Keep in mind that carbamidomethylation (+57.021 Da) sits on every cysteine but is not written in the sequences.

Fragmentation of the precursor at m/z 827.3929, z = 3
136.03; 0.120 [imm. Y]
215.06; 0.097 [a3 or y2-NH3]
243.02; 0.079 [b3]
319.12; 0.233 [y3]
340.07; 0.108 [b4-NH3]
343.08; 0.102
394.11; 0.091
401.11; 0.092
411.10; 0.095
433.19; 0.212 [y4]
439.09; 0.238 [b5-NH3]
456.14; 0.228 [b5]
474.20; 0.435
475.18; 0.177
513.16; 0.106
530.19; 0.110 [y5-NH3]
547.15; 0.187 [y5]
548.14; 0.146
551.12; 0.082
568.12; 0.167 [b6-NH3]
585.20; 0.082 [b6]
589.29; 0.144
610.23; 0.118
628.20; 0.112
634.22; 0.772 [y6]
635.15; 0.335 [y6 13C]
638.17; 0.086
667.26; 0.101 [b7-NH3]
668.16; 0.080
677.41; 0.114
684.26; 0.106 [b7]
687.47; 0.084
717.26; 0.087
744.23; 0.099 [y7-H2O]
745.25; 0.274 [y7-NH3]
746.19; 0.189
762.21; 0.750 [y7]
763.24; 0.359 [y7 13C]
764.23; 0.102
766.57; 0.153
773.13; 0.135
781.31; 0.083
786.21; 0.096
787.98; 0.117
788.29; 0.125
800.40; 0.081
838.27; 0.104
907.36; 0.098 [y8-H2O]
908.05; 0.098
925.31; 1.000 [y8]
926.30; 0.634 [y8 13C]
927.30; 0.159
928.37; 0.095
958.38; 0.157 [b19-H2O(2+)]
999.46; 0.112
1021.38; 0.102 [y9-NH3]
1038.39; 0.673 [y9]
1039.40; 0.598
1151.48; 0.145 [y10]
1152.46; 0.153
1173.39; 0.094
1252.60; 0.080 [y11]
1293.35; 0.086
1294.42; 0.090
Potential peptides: {"GNANVEVLDGDGSTILYQSNNSGR": "99%"}
Modifications: none
Molecular formula: C101H162N32O41
Calculated mass: 2479.1575 Da
Mass error: -0.3 ppm
Matched intensity: 61%
Backbone bonds with an ion: 13 of 23
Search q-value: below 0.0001
Precursor neutral mass: 2479.157 Da
Stretches of unproven order: G1-A3, N4-V5, L8-S13, S22-R24

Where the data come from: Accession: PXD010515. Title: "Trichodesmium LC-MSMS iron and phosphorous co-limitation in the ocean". This sample is of Trichodesmium erythraeum IMS101 origin. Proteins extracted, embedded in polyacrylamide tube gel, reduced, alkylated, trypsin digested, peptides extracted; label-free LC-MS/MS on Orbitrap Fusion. Sample conditions: strain: IMS101. Cleaved with trypsin. The data come from Orbitrap Fusion. The fragment scans are low resolution (about ±0.5 m/z).